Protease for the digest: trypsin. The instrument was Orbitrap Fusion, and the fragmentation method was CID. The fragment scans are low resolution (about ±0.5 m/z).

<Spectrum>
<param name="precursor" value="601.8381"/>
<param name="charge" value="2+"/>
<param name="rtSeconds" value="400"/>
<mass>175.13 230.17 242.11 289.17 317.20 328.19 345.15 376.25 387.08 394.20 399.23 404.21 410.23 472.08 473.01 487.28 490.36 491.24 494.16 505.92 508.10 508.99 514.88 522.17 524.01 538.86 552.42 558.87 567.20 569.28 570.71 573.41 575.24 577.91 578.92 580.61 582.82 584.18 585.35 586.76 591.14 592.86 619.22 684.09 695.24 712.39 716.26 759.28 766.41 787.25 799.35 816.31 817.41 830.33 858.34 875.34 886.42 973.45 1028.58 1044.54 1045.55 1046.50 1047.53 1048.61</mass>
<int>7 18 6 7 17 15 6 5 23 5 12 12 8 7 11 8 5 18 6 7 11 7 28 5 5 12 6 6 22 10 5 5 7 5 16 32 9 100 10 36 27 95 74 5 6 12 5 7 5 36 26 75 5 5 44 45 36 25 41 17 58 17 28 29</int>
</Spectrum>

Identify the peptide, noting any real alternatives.
[TMT6plex]-SSSQPAAK[Acetyl]R
Estimated probability: 0.99

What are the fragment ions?
y1 at 175.13, y2 at 345.15, y4 at 487.28, y5 at 584.18, y6 at 712.39, y7 at 799.35, y8 at 886.42, b1 at 317.20, b2 at 404.21, b3 at 491.24, b4 at 619.22, b5 at 716.26, b6 at 787.25, b7 at 858.34, b8 at 1028.58, b8++ at 514.88, y2-NH3 at 328.19, y3-NH3 at 399.23, y5-NH3 at 567.20, y6-NH3 at 695.24, b3-H2O at 473.01, a1 at 289.17, a2 at 376.25, a6 at 759.28, a7 at 830.33, precursor-H2O++ at 592.86, y5 iso1 at 585.35

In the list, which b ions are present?
b1, b2, b3, b4, b5, b6, b7 and b8.